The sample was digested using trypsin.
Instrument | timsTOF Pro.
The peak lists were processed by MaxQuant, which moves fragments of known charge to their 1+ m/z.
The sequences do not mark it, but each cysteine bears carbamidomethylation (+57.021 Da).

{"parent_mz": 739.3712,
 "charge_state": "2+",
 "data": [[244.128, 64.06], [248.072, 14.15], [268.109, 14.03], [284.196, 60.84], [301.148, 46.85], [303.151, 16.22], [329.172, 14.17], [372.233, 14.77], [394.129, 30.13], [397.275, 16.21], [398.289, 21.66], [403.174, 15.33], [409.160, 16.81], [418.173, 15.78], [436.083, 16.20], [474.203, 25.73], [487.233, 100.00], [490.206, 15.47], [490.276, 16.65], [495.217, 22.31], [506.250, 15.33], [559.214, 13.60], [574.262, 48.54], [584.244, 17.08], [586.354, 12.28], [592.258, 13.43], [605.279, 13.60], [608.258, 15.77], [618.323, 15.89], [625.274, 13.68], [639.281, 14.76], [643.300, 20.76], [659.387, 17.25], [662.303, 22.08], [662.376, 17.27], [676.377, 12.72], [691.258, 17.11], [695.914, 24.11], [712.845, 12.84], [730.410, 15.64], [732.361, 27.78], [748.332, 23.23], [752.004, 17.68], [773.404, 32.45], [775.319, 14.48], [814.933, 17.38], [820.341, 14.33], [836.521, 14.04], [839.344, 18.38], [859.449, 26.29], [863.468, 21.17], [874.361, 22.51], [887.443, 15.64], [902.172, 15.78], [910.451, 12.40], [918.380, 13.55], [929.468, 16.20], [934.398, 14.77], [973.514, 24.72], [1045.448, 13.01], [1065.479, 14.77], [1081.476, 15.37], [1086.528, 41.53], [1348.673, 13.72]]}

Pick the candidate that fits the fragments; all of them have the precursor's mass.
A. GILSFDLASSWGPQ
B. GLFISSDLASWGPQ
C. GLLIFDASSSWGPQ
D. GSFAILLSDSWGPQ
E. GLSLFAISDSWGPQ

Answer: C (GLLIFDASSSWGPQ).

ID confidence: secure, 99%
Matched peaks: 244.13 -> y2 | 284.20 -> b3 | 301.15 -> y3 | 397.28 -> b4 | 418.17 -> SSWG internal | 487.23 -> y4 | 574.26 -> y5 | 659.39 -> b6 | 730.41 -> b7 | 748.33 -> y7 | 934.40 -> y9 | 973.51 -> b10-H2O | 1081.48 -> y10